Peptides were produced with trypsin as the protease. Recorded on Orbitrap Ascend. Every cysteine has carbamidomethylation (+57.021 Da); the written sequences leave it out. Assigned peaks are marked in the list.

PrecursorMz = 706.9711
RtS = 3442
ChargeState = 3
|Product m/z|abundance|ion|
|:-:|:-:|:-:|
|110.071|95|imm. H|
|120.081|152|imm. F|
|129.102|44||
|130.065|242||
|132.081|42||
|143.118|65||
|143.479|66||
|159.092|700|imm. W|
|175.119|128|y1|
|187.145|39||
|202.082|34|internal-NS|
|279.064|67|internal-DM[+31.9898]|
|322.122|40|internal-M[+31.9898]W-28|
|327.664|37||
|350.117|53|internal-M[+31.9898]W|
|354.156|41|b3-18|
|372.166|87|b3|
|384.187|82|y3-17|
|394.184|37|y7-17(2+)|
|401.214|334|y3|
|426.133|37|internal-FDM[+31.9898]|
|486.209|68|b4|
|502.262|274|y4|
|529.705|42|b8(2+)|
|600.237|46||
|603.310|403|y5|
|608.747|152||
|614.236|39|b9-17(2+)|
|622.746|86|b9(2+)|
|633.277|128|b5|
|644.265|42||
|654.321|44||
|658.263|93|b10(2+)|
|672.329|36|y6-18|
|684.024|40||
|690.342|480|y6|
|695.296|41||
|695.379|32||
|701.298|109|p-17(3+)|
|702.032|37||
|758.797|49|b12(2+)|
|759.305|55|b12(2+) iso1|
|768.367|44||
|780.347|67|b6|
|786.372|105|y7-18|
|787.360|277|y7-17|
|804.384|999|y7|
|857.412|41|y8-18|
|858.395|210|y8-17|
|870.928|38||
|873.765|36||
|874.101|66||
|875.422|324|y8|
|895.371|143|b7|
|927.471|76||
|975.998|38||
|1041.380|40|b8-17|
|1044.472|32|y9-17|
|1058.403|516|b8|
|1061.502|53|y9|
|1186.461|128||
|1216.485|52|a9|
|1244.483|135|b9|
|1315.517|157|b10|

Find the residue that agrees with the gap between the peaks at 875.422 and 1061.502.
A gap of 186.080 fits tryptophan (W), residue mass 186.079.

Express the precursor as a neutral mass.
In daltons, 2117.891, from (m/z − 1.00728) × 3.

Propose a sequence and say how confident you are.
SFHNFFDM[+31.9898]WANSTTPER
Probability: 90%
Alternatives: none close

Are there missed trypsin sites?
Missed cleavages: none.

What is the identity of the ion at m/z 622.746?
The peak at m/z 622.746 is assigned to b9(2+), which represents the first 9 residues (SFHNFFDMW), charge 2+.

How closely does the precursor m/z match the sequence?
The calculated m/z equals 706.9707; accordingly, the error equals +0.6 ppm.